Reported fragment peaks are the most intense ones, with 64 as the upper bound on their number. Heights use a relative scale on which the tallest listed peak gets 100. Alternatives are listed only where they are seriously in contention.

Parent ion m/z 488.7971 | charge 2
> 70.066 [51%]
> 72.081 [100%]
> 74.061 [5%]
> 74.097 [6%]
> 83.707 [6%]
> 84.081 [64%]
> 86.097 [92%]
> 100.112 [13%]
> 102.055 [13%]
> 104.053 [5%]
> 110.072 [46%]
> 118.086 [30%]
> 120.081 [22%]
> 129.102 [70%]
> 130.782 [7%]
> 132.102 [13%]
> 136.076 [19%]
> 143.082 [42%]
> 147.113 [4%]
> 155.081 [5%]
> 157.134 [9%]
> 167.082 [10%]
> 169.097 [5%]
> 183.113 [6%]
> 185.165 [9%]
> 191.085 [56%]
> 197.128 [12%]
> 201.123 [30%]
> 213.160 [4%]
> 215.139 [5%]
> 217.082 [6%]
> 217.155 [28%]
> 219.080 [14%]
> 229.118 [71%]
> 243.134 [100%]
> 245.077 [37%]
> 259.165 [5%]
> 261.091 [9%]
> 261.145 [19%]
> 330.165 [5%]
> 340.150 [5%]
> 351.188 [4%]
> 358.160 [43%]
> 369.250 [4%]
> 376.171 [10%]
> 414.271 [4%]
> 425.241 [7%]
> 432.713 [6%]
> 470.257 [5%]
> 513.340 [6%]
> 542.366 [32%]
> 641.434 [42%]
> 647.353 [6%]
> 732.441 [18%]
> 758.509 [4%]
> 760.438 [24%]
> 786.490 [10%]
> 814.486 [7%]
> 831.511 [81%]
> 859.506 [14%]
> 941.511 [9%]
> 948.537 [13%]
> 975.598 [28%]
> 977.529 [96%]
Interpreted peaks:
| m/z | ion |
|---|---|
| 72.081 | Imm-V |
| 74.061 | Imm-T |
| 84.081 | Imm-K-NH3 |
| 86.097 | Imm-L/I |
| 104.053 | Imm-M |
| 118.086 | y1+ |
| 191.085 | a2+ |
| 217.155 | y2+ |
| 219.080 | b2+ |
| 414.271 | internal-KTAL |
| 647.353 | b6+ |
| 732.441 | a7+ |
| 758.509 | y7+ |
| 760.438 | b7+ |
| 831.511 | a8+ |
| 859.506 | b8+ |
Proposed peptide: SMKKTALVV
Confidence: confident, 98%
Formula: C43H81N11O12S
Theoretical neutral mass: 975.5787 Da
Precursor mass error: +1.0 ppm
Matched intensity: 36%
Cleavages seen: 4 of 8
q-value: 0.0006
Neutral mass: 975.580 Da
Residues the ladder does not order: S1-M2, K3-A6

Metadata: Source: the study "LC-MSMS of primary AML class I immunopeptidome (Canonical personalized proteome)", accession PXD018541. Organism(s): Homo sapiens. Conditions of this sample: material: leukemic blasts; clinical group: acute myeloid leukemia; extract: MHC class I peptides. Undigested sample; no protease applied. Note that the instrument was Q Exactive HF.